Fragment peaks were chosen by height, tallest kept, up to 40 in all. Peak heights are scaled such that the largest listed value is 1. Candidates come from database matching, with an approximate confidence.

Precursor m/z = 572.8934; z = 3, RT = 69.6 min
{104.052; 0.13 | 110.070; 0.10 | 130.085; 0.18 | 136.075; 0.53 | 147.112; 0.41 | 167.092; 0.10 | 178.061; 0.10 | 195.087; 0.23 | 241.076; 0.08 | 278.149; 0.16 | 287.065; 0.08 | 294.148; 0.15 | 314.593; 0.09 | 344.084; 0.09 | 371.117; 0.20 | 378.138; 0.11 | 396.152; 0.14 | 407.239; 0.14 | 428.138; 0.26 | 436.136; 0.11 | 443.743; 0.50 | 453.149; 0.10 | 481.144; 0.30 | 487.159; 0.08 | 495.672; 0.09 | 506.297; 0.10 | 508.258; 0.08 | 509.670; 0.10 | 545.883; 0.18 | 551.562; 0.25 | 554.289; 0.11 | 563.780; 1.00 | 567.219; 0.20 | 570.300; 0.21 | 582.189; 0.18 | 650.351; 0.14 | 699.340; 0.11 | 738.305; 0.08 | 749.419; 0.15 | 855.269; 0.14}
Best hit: GHC(mmts)HMENYEYLM(ox)K
Confidence in the match: 99%
Modifications: methylthio (MMTS) blocking on C3 and oxidation on M12 | Formula: C72H105N19O22S4 | Precursor error: +1.1 ppm | Explained intensity: 54% | Cleavages seen: 9 of 12
Identified fragments: y1 (147.112); y2 (294.148); y4 (570.300); y5 (699.340); b2 (195.087); b3 (344.084); b4 (481.144); b4++ (241.076); b6++ (371.117); b7 (855.269); b7++ (428.138); b8++ (509.670); y1-NH3 (130.085); y4-CH4SO (506.297); a2 (167.092); a4 (453.149); precursor-CH4SO+++ (551.562); precursor-NH3+++ (567.219); HC(mmts) internal (287.065); immonium M (104.052); immonium H (110.070); immonium Y (136.075)

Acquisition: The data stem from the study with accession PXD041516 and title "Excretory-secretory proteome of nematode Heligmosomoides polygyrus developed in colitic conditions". Taxon: Heligmosomoides polygyrus bakeri. Sample details: material: excretory-secretory products; time: L4 stage (6 days post infection). Digested with trypsin. The instrument was LTQ Orbitrap Elite.